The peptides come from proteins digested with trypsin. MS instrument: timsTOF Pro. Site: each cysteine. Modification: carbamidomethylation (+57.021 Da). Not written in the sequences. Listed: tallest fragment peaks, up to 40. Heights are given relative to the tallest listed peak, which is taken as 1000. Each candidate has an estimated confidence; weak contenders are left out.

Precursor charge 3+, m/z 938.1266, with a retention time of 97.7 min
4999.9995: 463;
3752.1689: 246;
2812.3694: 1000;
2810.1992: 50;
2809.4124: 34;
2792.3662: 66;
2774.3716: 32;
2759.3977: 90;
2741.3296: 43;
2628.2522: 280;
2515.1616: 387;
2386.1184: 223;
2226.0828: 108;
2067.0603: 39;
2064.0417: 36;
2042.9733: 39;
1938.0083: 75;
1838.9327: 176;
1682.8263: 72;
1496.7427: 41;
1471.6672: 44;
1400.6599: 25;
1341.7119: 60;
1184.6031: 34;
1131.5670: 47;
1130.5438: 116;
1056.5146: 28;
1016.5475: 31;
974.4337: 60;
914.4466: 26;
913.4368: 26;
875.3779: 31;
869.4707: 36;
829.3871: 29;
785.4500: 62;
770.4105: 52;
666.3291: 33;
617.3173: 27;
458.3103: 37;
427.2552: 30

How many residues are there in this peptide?
Peptide length = 23 residues.

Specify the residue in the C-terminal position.
K, lysine.

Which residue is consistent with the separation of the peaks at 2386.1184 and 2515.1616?
Gap 129.0432: glutamate (E), residue mass 129.0426.

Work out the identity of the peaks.
770.4105 y6, 869.4707 y7 +V, 1016.5475 y8 +F, 1131.5670 y9 +D, 1341.7119 y11 +PI, 1682.8263 y14 +PED, 1838.9327 y15 +R, 1938.0083 y16 +V, 2226.0828 y18 +CQ, 2386.1184 y19 +C, 2515.1616 y20 +E, 2628.2522 y21 +I, 2741.3296 y22 +L, 914.4466 y22+++, 427.2552 b4, 875.3779 b7 +CCQ, 974.4337 b8 +V, 1130.5438 b9 +R, 1471.6672 b12 +PED, 2042.9733 b17, 2812.3694 precursor

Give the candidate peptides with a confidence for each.
ALIECCQVRPEDPIDFVAEYLFK (confidence 0.99)